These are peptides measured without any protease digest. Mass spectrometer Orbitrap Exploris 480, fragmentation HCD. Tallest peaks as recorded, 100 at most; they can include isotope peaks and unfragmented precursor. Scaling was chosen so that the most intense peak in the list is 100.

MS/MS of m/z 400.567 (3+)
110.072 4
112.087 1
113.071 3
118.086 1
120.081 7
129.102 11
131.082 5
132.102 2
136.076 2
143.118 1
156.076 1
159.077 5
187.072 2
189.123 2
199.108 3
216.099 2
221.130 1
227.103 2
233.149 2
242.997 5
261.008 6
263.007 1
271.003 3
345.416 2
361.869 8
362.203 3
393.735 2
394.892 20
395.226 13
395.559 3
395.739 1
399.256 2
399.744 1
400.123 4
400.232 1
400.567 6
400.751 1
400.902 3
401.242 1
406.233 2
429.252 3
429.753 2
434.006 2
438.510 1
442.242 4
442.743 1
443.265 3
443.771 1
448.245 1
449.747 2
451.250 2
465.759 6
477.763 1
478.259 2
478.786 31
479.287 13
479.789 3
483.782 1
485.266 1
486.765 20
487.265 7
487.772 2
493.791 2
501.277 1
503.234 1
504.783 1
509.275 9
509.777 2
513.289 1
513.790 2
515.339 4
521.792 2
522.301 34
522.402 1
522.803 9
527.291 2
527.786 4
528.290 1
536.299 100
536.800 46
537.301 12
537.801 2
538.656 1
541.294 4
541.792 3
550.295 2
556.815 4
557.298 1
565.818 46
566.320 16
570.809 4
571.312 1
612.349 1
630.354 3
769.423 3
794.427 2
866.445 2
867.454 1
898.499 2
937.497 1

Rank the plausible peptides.
KDAVRDGLRAV
Estimated confidence: secure

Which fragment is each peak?
112.09: imm R-17
118.09: y1
159.08: int(DA-28)
187.07: int(DA)
189.12: y2
199.11: b4-17^2
227.10: b2-17
393.74: y7^2
394.89: precursor-17^3
395.23: precursor-17^3 iso1
395.56: precursor-17^3 iso2
400.57: precursor^3
400.90: precursor^3 iso1
442.24: int(DAVR)
443.27: y8^2
478.79: y9^2
479.29: y9^2 iso1
479.79: y9^2 iso2
515.34: y5
527.29: y10-18^2
527.79: y10-17^2
528.29: y10-17^2 iso1
536.30: y10^2
536.80: y10^2 iso1
537.30: y10^2 iso2
537.80: y10^2 iso3
612.35: y6-18
630.35: y6
769.42: y7-17